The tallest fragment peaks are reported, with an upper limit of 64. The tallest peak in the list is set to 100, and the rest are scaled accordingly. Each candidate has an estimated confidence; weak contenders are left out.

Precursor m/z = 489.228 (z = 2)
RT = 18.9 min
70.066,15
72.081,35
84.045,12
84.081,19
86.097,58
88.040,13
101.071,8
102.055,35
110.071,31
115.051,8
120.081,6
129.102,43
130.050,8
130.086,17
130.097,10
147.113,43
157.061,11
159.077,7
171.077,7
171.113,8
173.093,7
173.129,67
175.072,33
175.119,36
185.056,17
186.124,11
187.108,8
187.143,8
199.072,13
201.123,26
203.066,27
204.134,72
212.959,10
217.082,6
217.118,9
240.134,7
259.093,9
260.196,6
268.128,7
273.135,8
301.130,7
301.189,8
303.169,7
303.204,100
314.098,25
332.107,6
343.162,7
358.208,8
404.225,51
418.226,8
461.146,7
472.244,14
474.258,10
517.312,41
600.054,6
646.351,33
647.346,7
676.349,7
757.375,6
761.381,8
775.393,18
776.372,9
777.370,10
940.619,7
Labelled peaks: 175.12 y1 +R, 404.23 y3 +TQ, 517.31 y4 +L, 646.35 y5 +E, 775.39 y6 +E, 203.07 b2 +DS, 332.11 b3 +E, 461.15 b4 +E, 757.38 y6-H2O, 185.06 b2-H2O, 314.10 b3-H2O, 88.04 a1, 175.07 a2, 84.05 imm E-H2O, 86.10 imm L/I, 101.07 imm Q, 102.06 imm E
Best hit: DSEELTQR
Assignment confidence: 99%
Other contenders: none
Modifications: none | Formula: C38H64N12O18 | Matched intensity: 36% | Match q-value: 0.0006 | Organism: Bos taurus

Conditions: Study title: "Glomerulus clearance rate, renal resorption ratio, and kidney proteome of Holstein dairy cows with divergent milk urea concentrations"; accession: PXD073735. Organism: Bos taurus. Proteolytic enzyme: trypsin. The mass spectrometer was Q Exactive HF.